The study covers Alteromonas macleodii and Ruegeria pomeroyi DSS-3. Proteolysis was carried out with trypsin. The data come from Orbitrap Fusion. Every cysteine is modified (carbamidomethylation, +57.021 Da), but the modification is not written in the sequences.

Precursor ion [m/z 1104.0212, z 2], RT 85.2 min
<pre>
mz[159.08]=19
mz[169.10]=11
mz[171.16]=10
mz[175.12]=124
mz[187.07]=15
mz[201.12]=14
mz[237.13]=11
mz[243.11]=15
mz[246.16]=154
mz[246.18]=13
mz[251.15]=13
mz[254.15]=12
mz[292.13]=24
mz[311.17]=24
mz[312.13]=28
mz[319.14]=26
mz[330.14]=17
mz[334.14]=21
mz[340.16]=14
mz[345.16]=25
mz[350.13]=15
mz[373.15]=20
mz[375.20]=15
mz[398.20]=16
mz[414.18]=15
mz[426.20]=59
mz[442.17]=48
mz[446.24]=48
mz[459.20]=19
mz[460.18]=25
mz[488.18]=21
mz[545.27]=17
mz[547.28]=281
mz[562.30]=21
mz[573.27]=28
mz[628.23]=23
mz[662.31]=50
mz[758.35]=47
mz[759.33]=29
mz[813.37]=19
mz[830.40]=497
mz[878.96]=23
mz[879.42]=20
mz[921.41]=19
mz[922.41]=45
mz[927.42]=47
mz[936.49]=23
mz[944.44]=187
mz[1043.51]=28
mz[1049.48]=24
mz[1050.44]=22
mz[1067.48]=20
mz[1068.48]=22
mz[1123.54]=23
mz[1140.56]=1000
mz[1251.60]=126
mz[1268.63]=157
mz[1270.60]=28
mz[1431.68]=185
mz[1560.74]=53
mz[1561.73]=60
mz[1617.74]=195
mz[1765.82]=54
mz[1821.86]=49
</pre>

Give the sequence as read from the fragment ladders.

With m/z 1104.0212 and charge 2+, the precursor has a neutral mass of 2206.028 Da.

Take water plus a proton (19.018) as the start and read the y series from the C-terminus:
y1 175.12: +156.10 = R
y2 246.16: +71.04 = A
y3 375.20: +129.04 = E
y4 446.24: +71.04 = A
y5 547.28: +101.04 = T
y6 662.31: +115.03 = D
y8 830.40: +168.09 = maybe A + P; order not shown
y9 944.44: +114.04 = N
y10 1043.51: +99.07 = V
y11 1140.56: +97.05 = P
y12 1268.63: +128.07 = Q
y13 1431.68: +163.05 = Y
y14 1560.74: +129.06 = E
y15 1617.74: +57.00 = G
From the last y ion up to MH+: 589.30 = an unread stretch

b series, N-terminal end first, starting from the mass of a proton (1.007):
b2 201.12: +200.11 = maybe L/I + S, or T + V; order not shown
b? 1067.48: +866.36 = an unread stretch

Joining the ladders at b 201.12 and y 1617.74: 389.18 = an unread stretch

What the steps support is {200.11}{389.18}GEYQPVN{168.09}DTAEAR; they leave the rest open.

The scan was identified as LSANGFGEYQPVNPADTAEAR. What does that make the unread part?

LS weighs 200.116, for the gap of 200.11.
ANGF weighs 389.170, for the gap of 389.18.
PA weighs 168.090, for the gap of 168.09.
Total: 2206.029 Da calculated, 2206.028 Da from the precursor.

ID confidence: 99%
Ion assignments: {"int. SA": 159.08, "int. PA": 169.10, "y1+": 175.12, "int. GE": 187.07, "b2+": 201.12, "int. ANG": 243.11, "y2+": 246.16, "b3-H2O+": 254.15, "int. YQ": 292.13, "int. PVN": 311.17, "int. NGF": 319.14, "int. SANG": 330.14, "int. FGE": 334.14, "int. GEY": 350.13, "y3+": 375.20, "b5-NH3+": 426.20, "y4+": 446.24, "y5+": 547.28, "b6-NH3+": 573.27, "y6+": 662.31, "b8-H2O+": 758.35, "b8-NH3+": 759.33, "y8-NH3+": 813.37, "y8+": 830.40, "b9-H2O+": 921.41, "y9-NH3+": 927.42, "y9+": 944.44, "y10+": 1043.51, "b10-H2O+": 1049.48, "b10-NH3+": 1050.44, "b10+": 1067.48, "b10+ 13C": 1068.48, "y11-NH3+": 1123.54, "y11+": 1140.56, "y12-NH3+": 1251.60, "y12+": 1268.63, "y13+": 1431.68, "y14+": 1560.74, "y14+ 13C": 1561.73, "y15+": 1617.74, "y17+": 1821.86}